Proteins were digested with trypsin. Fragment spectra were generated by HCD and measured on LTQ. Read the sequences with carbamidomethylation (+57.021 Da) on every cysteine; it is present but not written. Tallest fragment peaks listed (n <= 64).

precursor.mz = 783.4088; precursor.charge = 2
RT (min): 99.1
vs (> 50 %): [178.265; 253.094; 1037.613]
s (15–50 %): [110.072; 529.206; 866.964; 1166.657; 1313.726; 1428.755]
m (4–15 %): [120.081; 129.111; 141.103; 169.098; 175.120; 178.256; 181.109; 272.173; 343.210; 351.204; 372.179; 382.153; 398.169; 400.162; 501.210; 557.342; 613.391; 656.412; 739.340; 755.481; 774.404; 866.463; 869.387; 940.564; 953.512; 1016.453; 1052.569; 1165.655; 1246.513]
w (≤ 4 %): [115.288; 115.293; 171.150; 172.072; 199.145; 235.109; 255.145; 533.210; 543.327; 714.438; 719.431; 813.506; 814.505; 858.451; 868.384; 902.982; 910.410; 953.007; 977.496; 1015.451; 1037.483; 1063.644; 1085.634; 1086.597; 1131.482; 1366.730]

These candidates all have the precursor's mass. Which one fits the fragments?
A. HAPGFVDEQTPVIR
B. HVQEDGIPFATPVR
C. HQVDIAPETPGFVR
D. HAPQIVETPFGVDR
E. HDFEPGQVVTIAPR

Option E, HDFEPGQVVTIAPR. Matches among the b and y ions: 2 for A, 3 for B, 3 for C, 2 for D and 15 for E.

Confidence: 0.99
Fragment ions: imm H at 110.07; imm F at 120.08; internal AP-CO at 141.10; internal AP at 169.10; internal VV-CO at 171.15; y1 at 175.12; internal VV at 199.15; b2 at 253.09; y2-NH3 at 255.15; y2 at 272.17; y3 at 343.21; b3-H2O at 382.15; b3 at 400.16; a4 at 501.21; b4 at 529.21; y5 at 557.34; y6 at 656.41; y7 at 755.48; prec-H2O^2 at 774.40; b8 at 910.41; y9 at 940.56; y10 at 1037.61; y11 at 1166.66; y12 at 1313.73; y13 at 1428.76